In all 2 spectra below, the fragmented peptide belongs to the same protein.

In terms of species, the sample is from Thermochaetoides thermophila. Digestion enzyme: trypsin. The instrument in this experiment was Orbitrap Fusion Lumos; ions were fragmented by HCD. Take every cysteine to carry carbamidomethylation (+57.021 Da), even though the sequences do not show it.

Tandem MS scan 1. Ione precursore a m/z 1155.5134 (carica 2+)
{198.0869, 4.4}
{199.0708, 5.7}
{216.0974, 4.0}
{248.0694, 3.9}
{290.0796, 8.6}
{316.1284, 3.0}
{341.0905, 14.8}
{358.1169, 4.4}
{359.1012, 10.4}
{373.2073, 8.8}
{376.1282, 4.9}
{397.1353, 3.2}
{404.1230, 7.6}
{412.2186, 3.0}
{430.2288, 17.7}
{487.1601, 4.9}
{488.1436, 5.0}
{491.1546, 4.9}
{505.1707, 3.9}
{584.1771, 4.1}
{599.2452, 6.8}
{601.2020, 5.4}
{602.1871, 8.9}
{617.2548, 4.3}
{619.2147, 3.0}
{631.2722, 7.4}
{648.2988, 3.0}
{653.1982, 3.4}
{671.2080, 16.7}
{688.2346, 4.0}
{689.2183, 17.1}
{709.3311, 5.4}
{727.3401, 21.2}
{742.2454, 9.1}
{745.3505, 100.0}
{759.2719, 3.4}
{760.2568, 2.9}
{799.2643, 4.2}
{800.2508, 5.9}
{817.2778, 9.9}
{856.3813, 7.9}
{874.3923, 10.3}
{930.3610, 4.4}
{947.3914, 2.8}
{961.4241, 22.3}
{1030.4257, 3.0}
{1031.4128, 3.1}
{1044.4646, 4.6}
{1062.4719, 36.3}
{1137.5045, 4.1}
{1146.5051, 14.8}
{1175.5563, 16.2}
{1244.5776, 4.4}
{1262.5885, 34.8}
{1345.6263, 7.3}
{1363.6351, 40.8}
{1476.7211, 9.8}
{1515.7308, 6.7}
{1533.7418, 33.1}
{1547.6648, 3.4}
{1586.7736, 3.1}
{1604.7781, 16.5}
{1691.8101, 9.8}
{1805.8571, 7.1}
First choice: QSCENSAGLTSLTSEPW(+31.99)GPEK, probability 90%
Identified fragments: 198.0869 -> b2-H2O, 199.0708 -> b2-NH3, 216.0974 -> b2, 248.0694 -> SC internal, 290.0796 -> CE internal, 316.1284 -> PW(+31.99) internal, 358.1169 -> b3-H2O, 359.1012 -> b3-NH3, 373.2073 -> y3, 376.1282 -> b3, 404.1230 -> CEN internal, 412.2186 -> y4-H2O, 430.2288 -> y4, 487.1601 -> b4-H2O, 488.1436 -> b4-NH3, 491.1546 -> SCEN internal, 505.1707 -> b4, 599.2452 -> PW(+31.99)GPE internal, 601.2020 -> b5-H2O, 602.1871 -> b5-NH3, 619.2147 -> b5, 631.2722 -> y5-NH3, 648.2988 -> y5, 688.2346 -> b6-H2O, 689.2183 -> b6-NH3, 727.3401 -> y6-H2O, 745.3505 -> y6, 759.2719 -> b7-H2O, 760.2568 -> b7-NH3, 817.2778 -> b8-NH3, 856.3813 -> y7-H2O, 874.3923 -> y7, 930.3610 -> b9-NH3, 947.3914 -> b9, 961.4241 -> y8, 1030.4257 -> b10-H2O, 1031.4128 -> b10-NH3, 1044.4646 -> y9-H2O, 1062.4719 -> y9, 1146.5051 -> p-H2O++, 1175.5563 -> y10, 1244.5776 -> y11-H2O, 1262.5885 -> y11, 1345.6263 -> y12-H2O, 1363.6351 -> y12, 1476.7211 -> y13, 1515.7308 -> y14-H2O, 1533.7418 -> y14, 1547.6648 -> b15-H2O, 1586.7736 -> y15-H2O, 1604.7781 -> y15, 1691.8101 -> y16, 1805.8571 -> y17

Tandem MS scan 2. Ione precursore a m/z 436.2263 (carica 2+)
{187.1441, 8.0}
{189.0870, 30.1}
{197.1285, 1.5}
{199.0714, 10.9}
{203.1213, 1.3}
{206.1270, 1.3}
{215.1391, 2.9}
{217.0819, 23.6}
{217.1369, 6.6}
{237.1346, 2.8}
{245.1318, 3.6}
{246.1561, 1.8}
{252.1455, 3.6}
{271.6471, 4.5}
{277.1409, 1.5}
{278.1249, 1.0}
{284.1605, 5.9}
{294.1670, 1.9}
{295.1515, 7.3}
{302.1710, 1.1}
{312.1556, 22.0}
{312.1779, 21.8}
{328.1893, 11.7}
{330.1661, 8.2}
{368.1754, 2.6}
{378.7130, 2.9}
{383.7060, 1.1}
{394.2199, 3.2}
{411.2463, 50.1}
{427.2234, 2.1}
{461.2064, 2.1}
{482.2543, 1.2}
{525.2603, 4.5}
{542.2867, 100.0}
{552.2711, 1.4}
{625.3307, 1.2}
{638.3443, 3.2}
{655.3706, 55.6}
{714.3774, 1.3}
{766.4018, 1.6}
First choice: DTLMVHR, probability 99%
Identified fragments: 187.1441 -> TL-CO internal, 189.0870 -> a2, 197.1285 -> TL-H2O internal, 199.0714 -> b2-H2O, 215.1391 -> TL internal, 217.0819 -> b2, 217.1369 -> LM-CO internal, 237.1346 -> VH internal, 245.1318 -> LM internal, 271.6471 -> y4++, 294.1670 -> y2-H2O, 295.1515 -> y2-NH3, 302.1710 -> a3, 312.1556 -> b3-H2O, 312.1779 -> y2, 328.1893 -> y5++, 330.1661 -> b3, 368.1754 -> MVH internal, 378.7130 -> y6++, 394.2199 -> y3-NH3, 411.2463 -> y3, 427.2234 -> p-H2O++, 461.2064 -> b4, 525.2603 -> y4-NH3, 542.2867 -> y4, 638.3443 -> y5-NH3, 655.3706 -> y5

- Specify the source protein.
  Uncharacterized protein (CTHT_0052320, G0SDM6, Chaetomium thermophilum).

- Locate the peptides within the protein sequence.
  DTLMVHR (99-105), QSCENSAGLTSLTSEPWGPEK (293-313).

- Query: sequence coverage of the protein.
  9% of the protein: 28 of 318 residues.